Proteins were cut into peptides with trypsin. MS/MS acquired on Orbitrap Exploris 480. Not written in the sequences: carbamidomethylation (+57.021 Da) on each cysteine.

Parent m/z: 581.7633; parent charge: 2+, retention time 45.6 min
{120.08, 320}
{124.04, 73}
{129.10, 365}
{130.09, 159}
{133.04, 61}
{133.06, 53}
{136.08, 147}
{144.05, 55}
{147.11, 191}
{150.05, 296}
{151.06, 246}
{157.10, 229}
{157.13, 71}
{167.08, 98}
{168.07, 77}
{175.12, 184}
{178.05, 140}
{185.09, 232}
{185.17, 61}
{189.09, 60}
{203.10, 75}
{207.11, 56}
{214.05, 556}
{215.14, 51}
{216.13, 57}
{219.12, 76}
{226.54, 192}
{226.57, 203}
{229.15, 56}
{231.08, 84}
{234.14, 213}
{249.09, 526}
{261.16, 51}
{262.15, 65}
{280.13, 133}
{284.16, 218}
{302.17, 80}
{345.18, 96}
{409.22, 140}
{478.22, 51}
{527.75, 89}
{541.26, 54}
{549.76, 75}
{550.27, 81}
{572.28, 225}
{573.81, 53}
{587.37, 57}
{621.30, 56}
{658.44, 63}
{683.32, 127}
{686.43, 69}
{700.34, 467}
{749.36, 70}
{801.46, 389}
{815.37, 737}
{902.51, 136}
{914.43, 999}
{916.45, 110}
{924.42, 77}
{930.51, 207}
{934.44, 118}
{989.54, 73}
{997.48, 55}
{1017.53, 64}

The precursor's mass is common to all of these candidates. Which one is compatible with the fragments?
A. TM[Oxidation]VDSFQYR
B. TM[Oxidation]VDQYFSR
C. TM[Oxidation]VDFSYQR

Answer: B
Matched b and y ions: 5 for A, 8 for B and 5 for C.

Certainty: confident
Marked peaks:
* 175.12 = y1
* 262.15 = y2
* 409.22 = y3
* 572.28 = y4
* 700.34 = y5
* 815.37 = y6
* 914.43 = y7
* 249.09 = b2
* 683.32 = y5-17
* 997.48 = y8-64
* 185.09 = b2-64
* 231.08 = b2-18
* 284.16 = b3-64
* 549.76 = precursor-64^2
* 120.08 = imm(F)
* 136.08 = imm(Y)
* 550.27 = precursor-64^2+i